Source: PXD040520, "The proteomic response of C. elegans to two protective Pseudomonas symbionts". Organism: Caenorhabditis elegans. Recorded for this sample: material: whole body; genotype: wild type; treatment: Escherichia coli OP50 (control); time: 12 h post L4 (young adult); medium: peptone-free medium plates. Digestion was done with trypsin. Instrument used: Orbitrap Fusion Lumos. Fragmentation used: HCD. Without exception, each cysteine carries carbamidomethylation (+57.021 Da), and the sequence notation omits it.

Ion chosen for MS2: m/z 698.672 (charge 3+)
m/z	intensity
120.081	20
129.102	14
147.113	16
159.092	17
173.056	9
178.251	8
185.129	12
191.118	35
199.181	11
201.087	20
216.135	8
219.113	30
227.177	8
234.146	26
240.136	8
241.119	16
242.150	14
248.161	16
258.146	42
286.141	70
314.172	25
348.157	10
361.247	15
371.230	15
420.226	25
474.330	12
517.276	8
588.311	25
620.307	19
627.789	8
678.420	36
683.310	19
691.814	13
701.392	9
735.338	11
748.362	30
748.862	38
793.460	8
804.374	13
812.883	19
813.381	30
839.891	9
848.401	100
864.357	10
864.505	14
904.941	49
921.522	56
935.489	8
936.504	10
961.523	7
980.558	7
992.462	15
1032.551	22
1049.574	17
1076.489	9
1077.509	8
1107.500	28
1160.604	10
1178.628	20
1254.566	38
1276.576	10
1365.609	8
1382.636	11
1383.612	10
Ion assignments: 147.113 -> y1, 234.146 -> y2, 420.226 -> y3, 620.307 -> y5, 735.338 -> y6, 992.462 -> y8, 1107.500 -> y9, 1254.566 -> y10, 627.789 -> y10++, 1382.636 -> y11, 691.814 -> y11++, 748.362 -> y12++, 812.883 -> y13++, 848.401 -> y14++, 904.941 -> y15++, 173.056 -> b2, 286.141 -> b3, 129.102 -> y1-H2O, 216.135 -> y2-H2O, 1365.609 -> y11-NH3, 683.310 -> y11-NH3++, 804.374 -> y13-NH3++, 839.891 -> y14-NH3++, 258.146 -> a3, 185.129 -> internal IA, 199.181 -> internal LI-CO, 201.087 -> internal AE, 227.177 -> internal LI, 242.150 -> internal LQ, 314.172 -> internal IAE, 120.081 -> imm. F, 159.092 -> imm. W, 748.862 -> y12++ isotope, 813.381 -> y13++ isotope
Proposed sequence: N(+0.98)GLIAELQFDKEDAEWSK
Chance of being right: 0.95
Modifications: deamidation on N1; Chemical formula: C93H140N22O33; Calculated monoisotopic mass: 2092.9953 Da; Explained intensity: 63%; From protein: Vitellogenin-1 (vit-1, P55155); Location: 117-134; Taxon: Caenorhabditis elegans; Neutral mass: 2092.994 Da; Order not shown by the fragments: N1-G2, K11-E12, A14-E15